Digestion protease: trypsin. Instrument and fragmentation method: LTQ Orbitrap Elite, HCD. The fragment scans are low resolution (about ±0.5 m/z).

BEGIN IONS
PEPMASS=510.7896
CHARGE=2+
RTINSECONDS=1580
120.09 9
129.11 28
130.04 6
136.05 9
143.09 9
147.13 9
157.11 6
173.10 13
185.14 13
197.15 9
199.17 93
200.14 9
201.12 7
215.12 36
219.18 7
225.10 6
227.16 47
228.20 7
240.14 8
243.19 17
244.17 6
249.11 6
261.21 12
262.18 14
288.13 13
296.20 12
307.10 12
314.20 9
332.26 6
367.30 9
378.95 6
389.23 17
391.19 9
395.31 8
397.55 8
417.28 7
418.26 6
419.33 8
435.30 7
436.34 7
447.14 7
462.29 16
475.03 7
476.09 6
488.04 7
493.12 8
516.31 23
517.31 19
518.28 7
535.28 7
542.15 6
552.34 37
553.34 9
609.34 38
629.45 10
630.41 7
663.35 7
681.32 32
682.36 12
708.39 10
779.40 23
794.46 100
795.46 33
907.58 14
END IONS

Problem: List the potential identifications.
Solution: LLLEYGANK
Chance of being right: 99%
Also possible: -

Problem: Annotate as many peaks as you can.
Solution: {"794.46": "y7", "199.17": "a2", "227.16": "b2", "552.34": "y5", "795.46": "y7 iso1", "681.32": "y6", "129.11": "y1-H2O", "243.19": "y2-H2O", "389.23": "y4", "907.58": "y8", "261.21": "y2", "682.36": "y6 iso1", "136.05": "imm. Y", "553.34": "y5 iso1", "147.13": "y1", "314.20": "y3-H2O", "663.35": "y6-H2O", "535.28": "y5-NH3", "332.26": "y3"}

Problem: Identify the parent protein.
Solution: Ankyrin (Ccel_1493, B8I220, Ruminiclostridium cellulolyticum), residues 94 to 102.

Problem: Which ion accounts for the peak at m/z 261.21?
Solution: At m/z 261.21: y2, corresponding to the last 2 residues (NK), charge 1+.

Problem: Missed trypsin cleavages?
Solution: Missed cleavages: none.